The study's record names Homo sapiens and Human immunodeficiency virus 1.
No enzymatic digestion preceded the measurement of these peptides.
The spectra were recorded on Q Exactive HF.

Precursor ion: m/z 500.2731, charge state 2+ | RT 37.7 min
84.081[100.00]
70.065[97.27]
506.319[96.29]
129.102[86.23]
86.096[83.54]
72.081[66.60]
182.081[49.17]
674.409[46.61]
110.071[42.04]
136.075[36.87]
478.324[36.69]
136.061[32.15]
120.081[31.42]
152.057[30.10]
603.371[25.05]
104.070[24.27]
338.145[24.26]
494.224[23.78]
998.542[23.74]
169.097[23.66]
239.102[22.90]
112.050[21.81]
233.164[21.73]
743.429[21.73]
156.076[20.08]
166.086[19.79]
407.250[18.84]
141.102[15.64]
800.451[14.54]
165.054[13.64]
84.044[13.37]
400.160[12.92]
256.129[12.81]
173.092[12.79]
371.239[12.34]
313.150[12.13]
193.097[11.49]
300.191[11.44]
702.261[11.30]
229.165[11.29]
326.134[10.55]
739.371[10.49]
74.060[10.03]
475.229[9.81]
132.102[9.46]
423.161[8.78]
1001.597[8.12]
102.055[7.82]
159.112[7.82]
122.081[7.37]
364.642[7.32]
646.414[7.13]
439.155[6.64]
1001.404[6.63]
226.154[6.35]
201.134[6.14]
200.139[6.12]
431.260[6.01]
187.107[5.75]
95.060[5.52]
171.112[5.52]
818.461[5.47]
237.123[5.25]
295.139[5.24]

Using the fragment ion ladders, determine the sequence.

With a charge of 2+, the precursor at m/z 500.2731 amounts to 998.532 Da as a neutral molecule.

y ladder as read from the C-terminus, with water plus a proton (19.018) as the base:
y1 182.081: +163.063 = Y
y2 239.102: +57.021 = G
y3 326.134: +87.032 = S
y5 494.224: +168.090 = a gap that may be A + P (this step gives no order)
Between the last y ion and the whole peptide (MH+): 505.31 = a gap of unknown composition

In the b series, reading runs from the N-terminus and begins at a proton (1.007):
b ion 407.250: +406.243 = a gap of unknown composition
b ion 506.319: +99.069 = V
b ion 603.371: +97.052 = P
b ion 674.409: +71.038 = A
b ion 818.461: +144.052 = a gap that may be G + S (this step gives no order)
Subtracting water and the last b ion from MH+: 163.07 = Y

What the steps support is (406.243 Da)VPASGY; they leave the rest open.

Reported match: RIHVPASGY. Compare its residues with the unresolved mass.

RIH weighs 406.244, for the gap of 406.243.
Total: 998.530 Da calculated, 998.532 Da from the precursor.

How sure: 99%
Peak labels:
m/z 182.081: y1
m/z 239.102: y2
m/z 326.134: y3
m/z 494.224: y5
m/z 407.250: b3
m/z 506.319: b4
m/z 603.371: b5
m/z 674.409: b6
m/z 818.461: b8
m/z 743.429: b7-H2O
m/z 800.451: b8-H2O
m/z 478.324: a4
m/z 646.414: a6
m/z 141.102: internal PA-CO
m/z 169.097: internal PA
m/z 256.129: internal PAS
m/z 313.150: internal PASG
m/z 70.065: immonium P
m/z 72.081: immonium V
m/z 86.096: immonium L/I
m/z 110.071: immonium H
m/z 136.075: immonium Y